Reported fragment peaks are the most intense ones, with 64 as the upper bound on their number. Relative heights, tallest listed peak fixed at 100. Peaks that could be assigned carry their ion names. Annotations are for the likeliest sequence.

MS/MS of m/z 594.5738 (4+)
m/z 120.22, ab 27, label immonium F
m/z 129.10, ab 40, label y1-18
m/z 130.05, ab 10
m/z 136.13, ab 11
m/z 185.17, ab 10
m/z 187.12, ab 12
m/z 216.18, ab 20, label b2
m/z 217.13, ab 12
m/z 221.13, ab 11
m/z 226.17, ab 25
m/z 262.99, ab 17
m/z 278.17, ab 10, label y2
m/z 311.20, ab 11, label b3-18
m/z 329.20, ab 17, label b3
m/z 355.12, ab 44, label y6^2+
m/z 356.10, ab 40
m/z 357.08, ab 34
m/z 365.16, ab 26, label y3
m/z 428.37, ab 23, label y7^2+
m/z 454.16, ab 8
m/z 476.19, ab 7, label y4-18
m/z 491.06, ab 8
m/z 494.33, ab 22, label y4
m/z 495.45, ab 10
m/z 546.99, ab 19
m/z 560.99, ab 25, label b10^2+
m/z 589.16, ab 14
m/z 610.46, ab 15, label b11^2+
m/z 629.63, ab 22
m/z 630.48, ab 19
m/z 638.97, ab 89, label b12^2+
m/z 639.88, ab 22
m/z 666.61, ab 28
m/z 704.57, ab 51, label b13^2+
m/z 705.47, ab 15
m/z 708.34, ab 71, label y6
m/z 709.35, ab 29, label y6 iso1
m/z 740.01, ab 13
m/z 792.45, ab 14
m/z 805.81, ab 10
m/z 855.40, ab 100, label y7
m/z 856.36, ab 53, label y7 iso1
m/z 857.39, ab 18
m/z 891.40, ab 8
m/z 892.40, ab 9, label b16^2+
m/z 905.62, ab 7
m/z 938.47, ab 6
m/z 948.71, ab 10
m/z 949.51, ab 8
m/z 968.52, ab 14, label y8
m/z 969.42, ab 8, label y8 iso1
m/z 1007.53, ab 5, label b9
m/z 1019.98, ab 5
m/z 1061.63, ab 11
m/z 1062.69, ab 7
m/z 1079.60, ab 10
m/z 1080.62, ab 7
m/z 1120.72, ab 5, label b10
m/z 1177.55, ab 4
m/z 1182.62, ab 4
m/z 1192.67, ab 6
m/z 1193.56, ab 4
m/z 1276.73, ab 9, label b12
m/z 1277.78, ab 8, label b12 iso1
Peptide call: SKLPKPVQELVGMIFDVESMK
Posterior probability: 0.99
Modifications: none | Formula: C107H179N25O31S2 | Monoisotopic mass: 2374.2640 Da | Share of listed intensity explained: 60% | Bonds covered: 13 of 20 | Protein match: Poly [ADP-ribose] polymerase (Parp1, Q921K2) | Location: 663-683 | Order not shown by the fragments: S1-K2, P4-E9, M20-K21

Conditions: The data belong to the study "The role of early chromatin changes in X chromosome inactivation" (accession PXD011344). Species sampled: Mus musculus. Protease for the digest: trypsin. MS/MS on Orbitrap Fusion, fragmentation by HCD. Fragment masses are of low resolution, good to about 0.5 m/z.